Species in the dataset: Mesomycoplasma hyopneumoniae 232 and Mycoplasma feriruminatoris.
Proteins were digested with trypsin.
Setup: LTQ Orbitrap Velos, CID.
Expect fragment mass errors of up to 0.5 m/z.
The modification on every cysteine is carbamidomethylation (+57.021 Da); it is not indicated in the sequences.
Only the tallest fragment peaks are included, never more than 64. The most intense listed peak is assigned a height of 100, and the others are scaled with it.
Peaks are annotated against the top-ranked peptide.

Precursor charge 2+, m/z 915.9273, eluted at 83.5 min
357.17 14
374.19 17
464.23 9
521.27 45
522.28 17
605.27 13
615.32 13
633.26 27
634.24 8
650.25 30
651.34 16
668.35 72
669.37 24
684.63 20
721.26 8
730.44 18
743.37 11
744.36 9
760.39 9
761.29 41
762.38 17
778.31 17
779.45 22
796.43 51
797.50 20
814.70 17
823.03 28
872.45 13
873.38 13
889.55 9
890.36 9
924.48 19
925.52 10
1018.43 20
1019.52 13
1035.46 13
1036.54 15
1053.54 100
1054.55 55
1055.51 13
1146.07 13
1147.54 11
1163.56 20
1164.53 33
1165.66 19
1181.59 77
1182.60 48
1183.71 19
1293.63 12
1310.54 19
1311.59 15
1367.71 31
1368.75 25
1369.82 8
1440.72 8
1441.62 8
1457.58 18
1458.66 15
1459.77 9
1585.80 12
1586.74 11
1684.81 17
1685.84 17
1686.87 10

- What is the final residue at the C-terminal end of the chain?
  It is lysine (K).

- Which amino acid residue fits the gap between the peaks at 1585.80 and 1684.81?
  A difference of 99.01 is observed; it matches valine (V), residue mass 99.07.

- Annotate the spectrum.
  374.19 is y3; 521.27 is y4; 668.35 is y5; 796.43 is y6; 924.48 is y7; 1053.54 is y8; 1181.59 is y9; 1367.71 is y10; 684.63 is y10^2+; 823.03 is y12^2+; 464.23 is b4; 650.25 is b5; 778.31 is b6; 1035.46 is b8; 1310.54 is b10; 1457.58 is b11; 1585.80 is b12; 1684.81 is b13; 357.17 is y3-NH3; 779.45 is y6-NH3; 1036.54 is y8-NH3; 1164.53 is y9-NH3; 633.26 is b5-NH3; 760.39 is b6-H2O; 761.29 is b6-NH3; 890.36 is b7-NH3; 1018.43 is b8-NH3; 1163.56 is b9 or y9-H2O; 522.28 is y4 isotope; 634.24 is b5-NH3 isotope; 669.37 is y5 isotope; 762.38 is b6-NH3 isotope; 797.50 is y6 isotope; 925.52 is y7 isotope; 1019.52 is b8-NH3 isotope; 1054.55 is y8 isotope; 1165.66 is y9-NH3 isotope; 1182.60 is y9 isotope; 1311.59 is b10 isotope; 1368.75 is y10 isotope; 1458.66 is b11 isotope; 1586.74 is b12 isotope; 1685.84 is b13 isotope

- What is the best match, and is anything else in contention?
  GEYNWQEQQFFQVK
Confidence: almost certain, 99%